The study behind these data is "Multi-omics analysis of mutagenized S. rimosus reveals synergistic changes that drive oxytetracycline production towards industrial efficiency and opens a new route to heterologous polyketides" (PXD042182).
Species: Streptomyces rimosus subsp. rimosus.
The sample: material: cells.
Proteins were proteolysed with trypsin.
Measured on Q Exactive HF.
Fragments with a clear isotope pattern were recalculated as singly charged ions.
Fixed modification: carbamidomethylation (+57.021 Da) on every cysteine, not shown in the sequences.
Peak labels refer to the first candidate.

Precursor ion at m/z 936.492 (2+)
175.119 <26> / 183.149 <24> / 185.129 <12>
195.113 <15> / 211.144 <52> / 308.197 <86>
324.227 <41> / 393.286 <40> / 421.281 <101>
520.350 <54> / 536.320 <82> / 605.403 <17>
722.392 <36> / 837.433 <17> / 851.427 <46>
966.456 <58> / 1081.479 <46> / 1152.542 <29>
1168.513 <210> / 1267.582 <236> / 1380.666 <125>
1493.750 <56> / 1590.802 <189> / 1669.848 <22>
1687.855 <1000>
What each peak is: 175.119 [y1] | 183.149 [int. PL-CO] | 185.129 [b2] | 195.113 [int. PP] | 211.144 [int. PL] | 308.197 [int. PPL] | 324.227 [int. PLI] | 421.281 [int. PPLI] | 520.350 [int. PPLIV] | 536.320 [y4] | 605.403 [b6] | 851.427 [y7] | 966.456 [y8] | 1081.479 [y9] | 1168.513 [y10] | 1267.582 [y11] | 1380.666 [y12] | 1493.750 [y13] | 1590.802 [y14] | 1669.848 [y15-H2O] | 1687.855 [y15]
Putative IDs:
  LAPPLIVSDDEADTFLR - secure
Modified residues: none
Calculated mass: 1870.9676 Da
Bonds covered: 11 of 16
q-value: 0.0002
From protein: Acetylornithine aminotransferase (argD2, A0ABY3ZAG6)
Position in protein: 376-392
Order not shown by the fragments: L1-A2, E11-D13, T14-L16